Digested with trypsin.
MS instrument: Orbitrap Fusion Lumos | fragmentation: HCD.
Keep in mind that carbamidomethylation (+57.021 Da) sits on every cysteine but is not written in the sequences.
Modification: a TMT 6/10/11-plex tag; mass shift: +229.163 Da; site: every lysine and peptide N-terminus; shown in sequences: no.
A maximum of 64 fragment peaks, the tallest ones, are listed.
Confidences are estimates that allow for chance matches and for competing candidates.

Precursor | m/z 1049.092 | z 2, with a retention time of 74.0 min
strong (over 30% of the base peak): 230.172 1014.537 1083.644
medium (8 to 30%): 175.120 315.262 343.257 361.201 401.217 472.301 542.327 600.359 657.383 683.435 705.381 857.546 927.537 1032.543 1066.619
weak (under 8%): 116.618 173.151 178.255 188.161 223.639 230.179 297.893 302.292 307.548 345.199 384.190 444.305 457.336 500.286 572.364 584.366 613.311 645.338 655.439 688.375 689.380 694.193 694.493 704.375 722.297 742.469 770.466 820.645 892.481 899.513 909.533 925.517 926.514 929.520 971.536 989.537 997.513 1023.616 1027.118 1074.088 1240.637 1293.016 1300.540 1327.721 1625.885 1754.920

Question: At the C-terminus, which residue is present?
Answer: Arginine (R)

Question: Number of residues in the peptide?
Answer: The peptide is 14 residues long.

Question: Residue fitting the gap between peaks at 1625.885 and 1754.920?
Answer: Peak-to-peak difference 129.035; matches glutamate (E), residue mass 129.043.

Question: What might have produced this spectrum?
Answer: LEQGIEDPEKVPER (99%)

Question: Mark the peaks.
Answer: 1083.644 -> y7, 230.172 -> whole tag, 1014.537 -> b7, 175.120 -> y1, 857.546 -> y5, 683.435 -> internal PEKV, 472.301 -> b2, 343.257 -> b1, 657.383 -> b4, 315.262 -> a1, 401.217 -> y3, 1066.619 -> y7-17, 600.359 -> b3, 542.327 -> y7^2, 584.366 -> internal PEK, 444.305 -> a2, 770.466 -> b5, 899.513 -> b6, 997.513 -> b7-17, 742.469 -> a5, 909.533 -> internal PEKVPE, 572.364 -> a3, 1754.920 -> y13, 384.190 -> y3-17, 1327.721 -> y9, 1625.885 -> y12, 457.336 -> internal KV, 1240.637 -> b9, 500.286 -> y4